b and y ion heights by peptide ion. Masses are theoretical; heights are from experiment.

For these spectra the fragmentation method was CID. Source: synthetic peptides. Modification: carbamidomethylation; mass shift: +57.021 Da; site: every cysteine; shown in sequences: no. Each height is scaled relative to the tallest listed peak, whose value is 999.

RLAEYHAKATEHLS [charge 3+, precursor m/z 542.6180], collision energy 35
Peak: 171.118 / 1 = b3^2
Peak: 219.134 / 106 = y2
Peak: 243.121 / 3 = y4^2
Peak: 270.192 / 13 = b2
Peak: 317.171 / 14 = b5^2
Peak: 329.164 / 7 = y6^2
Peak: 341.230 / 17 = b3
Peak: 356.193 / 21 = y3
Peak: 385.701 / 217 = b6^2
Peak: 393.211 / 8 = y7^2
Peak: 421.219 / 120 = b7^2
Peak: 428.730 / 30 = y8^2
Peak: 470.272 / 999 = b4
Peak: 497.259 / 41 = y9^2
Peak: 520.785 / 66 = b9^2
Peak: 571.309 / 22 = b10^2
Peak: 578.791 / 145 = y10^2
Peak: 586.283 / 15 = y5
Peak: 633.336 / 113 = b5
Peak: 635.831 / 79 = b11^2
Peak: 643.312 / 5 = y11^2
Peak: 657.320 / 53 = y6
Peak: 678.831 / 5 = y12^2
Peak: 704.360 / 651 = b12^2
Peak: 735.373 / 14 = y13^2
Peak: 760.902 / 15 = b13^2
Peak: 770.394 / 54 = b6
Peak: 785.415 / 41 = y7
Peak: 841.432 / 35 = b7
Peak: 856.452 / 50 = y8
Peak: 969.526 / 2 = b8
Peak: 993.511 / 2 = y9
Peak: 1270.654 / 1 = b11

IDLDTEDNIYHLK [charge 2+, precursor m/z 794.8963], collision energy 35
Peak: 229.118 / 21 = b2
Peak: 260.197 / 58 = y2
Peak: 342.202 / 25 = b3
Peak: 394.227 / 3 = y6^2
Peak: 397.256 / 171 = y3
Peak: 451.740 / 4 = y7^2
Peak: 457.229 / 104 = b4
Peak: 516.261 / 8 = y8^2
Peak: 558.277 / 67 = b5
Peak: 560.319 / 430 = y4
Peak: 566.785 / 155 = y9^2
Peak: 624.299 / 113 = y10^2
Peak: 665.302 / 24 = b11^2
Peak: 673.403 / 102 = y5
Peak: 680.841 / 999 = y11^2
Peak: 687.320 / 58 = b6
Peak: 721.844 / 18 = b12^2
Peak: 738.354 / 296 = y12^2
Peak: 787.446 / 240 = y6
Peak: 802.346 / 21 = b7
Peak: 902.473 / 388 = y7
Peak: 916.389 / 65 = b8
Peak: 1029.474 / 146 = b9
Peak: 1031.516 / 323 = y8
Peak: 1132.563 / 458 = y9
Peak: 1192.537 / 59 = b10
Peak: 1247.590 / 265 = y10
Peak: 1329.596 / 161 = b11
Peak: 1360.674 / 77 = y11
Peak: 1442.680 / 131 = b12
Peak: 1475.701 / 17 = y12

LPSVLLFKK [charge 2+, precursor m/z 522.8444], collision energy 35
Peak: 147.113 / 2 = y1
Peak: 211.144 / 41 = b2
Peak: 268.184 / 1 = y4^2
Peak: 275.208 / 13 = y2
Peak: 298.176 / 13 = b3
Peak: 324.726 / 3 = y5^2
Peak: 374.260 / 5 = y6^2
Peak: 397.245 / 34 = b4
Peak: 417.776 / 105 = y7^2
Peak: 422.276 / 54 = y3
Peak: 466.302 / 999 = y8^2
Peak: 510.329 / 40 = b5
Peak: 535.360 / 65 = y4
Peak: 623.413 / 32 = b6
Peak: 648.444 / 128 = y5
Peak: 747.513 / 51 = y6
Peak: 770.481 / 41 = b7
Peak: 834.545 / 272 = y7
Peak: 898.576 / 87 = b8
Peak: 931.598 / 80 = y8

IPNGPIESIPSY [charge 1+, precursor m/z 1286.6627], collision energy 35
Peak: 366.166 / 8 = y3
Peak: 382.208 / 6 = b4
Peak: 479.250 / 102 = y4
Peak: 479.261 / 102 = b5
Peak: 566.282 / 4 = y5
Peak: 592.345 / 60 = b6
Peak: 695.325 / 47 = y6
Peak: 721.388 / 113 = b7
Peak: 808.409 / 220 = y7
Peak: 808.420 / 220 = b8
Peak: 905.461 / 39 = y8
Peak: 921.504 / 999 = b9
Peak: 962.483 / 42 = y9
Peak: 1018.557 / 13 = b10
Peak: 1076.526 / 53 = y10
Peak: 1105.589 / 74 = b11
Peak: 1173.579 / 100 = y11

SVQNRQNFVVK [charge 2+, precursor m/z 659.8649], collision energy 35
Peak: 187.108 / 3 = b2
Peak: 246.181 / 440 = y2
Peak: 293.159 / 1 = b5^2
Peak: 315.166 / 17 = b3
Peak: 345.250 / 93 = y3
Peak: 357.188 / 21 = b6^2
Peak: 414.210 / 76 = b7^2
Peak: 429.209 / 53 = b4
Peak: 487.744 / 342 = b8^2
Peak: 492.318 / 90 = y4
Peak: 502.785 / 25 = y8^2
Peak: 537.278 / 156 = b9^2
Peak: 566.815 / 220 = y9^2
Peak: 585.310 / 92 = b5
Peak: 586.812 / 215 = b10^2
Peak: 606.361 / 58 = y5
Peak: 616.349 / 43 = y10^2
Peak: 713.369 / 95 = b6
Peak: 734.420 / 44 = y6
Peak: 827.412 / 165 = b7
Peak: 890.521 / 22 = y7
Peak: 974.480 / 322 = b8
Peak: 1004.564 / 49 = y8
Peak: 1073.549 / 999 = b9
Peak: 1132.622 / 39 = y9
Peak: 1172.617 / 654 = b10
Peak: 1231.691 / 1 = y10

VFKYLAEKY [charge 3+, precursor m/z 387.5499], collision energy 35
Peak: 182.081 / 21 = y1
Peak: 188.123 / 1 = b3^2
Peak: 220.113 / 17 = y3^2
Peak: 247.144 / 61 = b2
Peak: 255.632 / 47 = y4^2
Peak: 269.655 / 3 = b4^2
Peak: 310.176 / 20 = y2
Peak: 312.174 / 308 = y5^2
Peak: 326.197 / 41 = b5^2
Peak: 361.715 / 32 = b6^2
Peak: 375.239 / 7 = b3
Peak: 393.705 / 1 = y6^2
Peak: 426.237 / 2 = b7^2
Peak: 439.219 / 82 = y3
Peak: 457.753 / 590 = y7^2
Peak: 490.284 / 4 = b8^2
Peak: 510.256 / 176 = y4
Peak: 531.287 / 999 = y8^2
Peak: 538.302 / 10 = b4
Peak: 623.340 / 24 = y5
Peak: 651.386 / 16 = b5
Peak: 722.424 / 4 = b6
Peak: 786.403 / 29 = y6
Peak: 851.466 / 4 = b7